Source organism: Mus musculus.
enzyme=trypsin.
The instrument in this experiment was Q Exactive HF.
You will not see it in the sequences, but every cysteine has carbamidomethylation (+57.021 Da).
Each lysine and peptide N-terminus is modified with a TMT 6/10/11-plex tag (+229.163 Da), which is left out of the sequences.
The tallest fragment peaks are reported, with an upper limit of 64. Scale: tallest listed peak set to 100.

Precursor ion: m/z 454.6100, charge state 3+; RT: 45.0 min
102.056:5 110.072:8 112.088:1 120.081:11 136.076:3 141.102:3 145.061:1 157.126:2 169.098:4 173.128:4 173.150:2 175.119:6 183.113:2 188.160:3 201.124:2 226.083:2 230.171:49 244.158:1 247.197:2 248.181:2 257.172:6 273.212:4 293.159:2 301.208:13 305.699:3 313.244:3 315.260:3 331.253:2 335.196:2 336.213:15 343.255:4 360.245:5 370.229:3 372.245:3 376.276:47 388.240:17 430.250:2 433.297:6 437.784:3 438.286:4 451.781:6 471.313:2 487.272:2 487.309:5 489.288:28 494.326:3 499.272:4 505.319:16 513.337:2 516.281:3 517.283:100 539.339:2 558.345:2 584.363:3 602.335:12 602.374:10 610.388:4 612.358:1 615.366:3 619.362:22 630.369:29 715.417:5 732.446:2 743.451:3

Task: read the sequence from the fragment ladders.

With a charge of 3+, the precursor at m/z 454.6100 amounts to 1360.808 Da as a neutral molecule.

The y series goes from the C-terminus, and its starting value is water plus a proton (19.018):
y1 376.276: +357.258 = K(+229.16)
y2 505.319: +129.043 = E
y3 619.362: +114.043 = N
y4 732.446: +113.084 = L/I
Step from the last y ion to MH+: 629.37 = an unresolved gap

The b ladder begins at 1.007 (a proton) and is read from the N-terminus:
b1 301.208: +300.201 = A with the terminal +229.16
b2 388.240: +87.032 = S
b3 517.283: +129.043 = E
b4 630.369: +113.086 = L/I
b5 743.451: +113.082 = L/I
The last b ion falls 600.35 short of MH+ minus water, which corresponds to an unresolved gap

Spectrum assigned to ASEILNEK (calc. 1360.797 Da). The mass differences alone cannot distinguish L from I.

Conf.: 0.99
Marked peaks: 517.283: b3, 230.171: cleaved tag, 376.276: y1, 630.369: b4, 489.288: a3, 619.362: y3, 388.240: b2, 505.319: y2, 301.208: b1, 602.335: y3-NH3, 602.374: a4, 102.056: imm E, 715.417: y4-NH3, 360.245: a2, 487.309: y2-H2O, 499.272: b3-H2O, 273.212: a1, 370.229: b2-H2O, 743.451: b5, 732.446: y4, 244.158: y2-H2O²⁺, 612.358: b4-H2O